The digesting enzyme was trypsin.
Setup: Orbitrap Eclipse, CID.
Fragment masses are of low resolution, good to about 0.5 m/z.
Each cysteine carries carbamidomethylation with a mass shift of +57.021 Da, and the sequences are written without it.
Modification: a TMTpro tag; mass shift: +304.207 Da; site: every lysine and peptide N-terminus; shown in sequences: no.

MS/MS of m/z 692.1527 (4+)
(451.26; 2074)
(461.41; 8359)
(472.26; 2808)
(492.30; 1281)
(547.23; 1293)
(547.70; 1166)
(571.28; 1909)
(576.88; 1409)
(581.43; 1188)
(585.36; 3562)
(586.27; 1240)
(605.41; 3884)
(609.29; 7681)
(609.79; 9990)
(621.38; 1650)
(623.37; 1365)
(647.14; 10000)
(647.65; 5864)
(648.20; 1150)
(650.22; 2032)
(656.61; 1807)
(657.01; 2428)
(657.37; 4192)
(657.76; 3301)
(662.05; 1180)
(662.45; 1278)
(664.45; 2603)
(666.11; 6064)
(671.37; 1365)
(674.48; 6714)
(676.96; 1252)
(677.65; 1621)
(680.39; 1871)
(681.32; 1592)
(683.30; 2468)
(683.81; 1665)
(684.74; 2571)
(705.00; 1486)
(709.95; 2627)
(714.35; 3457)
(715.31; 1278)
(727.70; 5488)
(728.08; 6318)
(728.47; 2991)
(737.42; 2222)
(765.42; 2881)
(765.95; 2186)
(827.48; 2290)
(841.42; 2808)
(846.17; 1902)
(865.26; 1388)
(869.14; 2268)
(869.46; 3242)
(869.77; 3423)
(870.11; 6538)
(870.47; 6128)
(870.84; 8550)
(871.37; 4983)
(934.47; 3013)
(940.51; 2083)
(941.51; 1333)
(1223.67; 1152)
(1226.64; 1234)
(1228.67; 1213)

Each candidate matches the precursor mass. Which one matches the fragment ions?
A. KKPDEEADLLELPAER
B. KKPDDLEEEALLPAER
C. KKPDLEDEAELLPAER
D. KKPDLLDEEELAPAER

Best fit: A
A count of matched b and y ions gives 15 for A, 11 for B, 12 for C and 7 for D.

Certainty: highly likely
Annotation: 472.26 -> y4; 585.36 -> y5; 586.27 -> y5 13C; 647.14 -> b9+++; 714.35 -> y6; 715.31 -> y6 13C; 728.08 -> b11+++; 737.42 -> b1; 827.48 -> y7; 940.51 -> y8; 941.51 -> y8 13C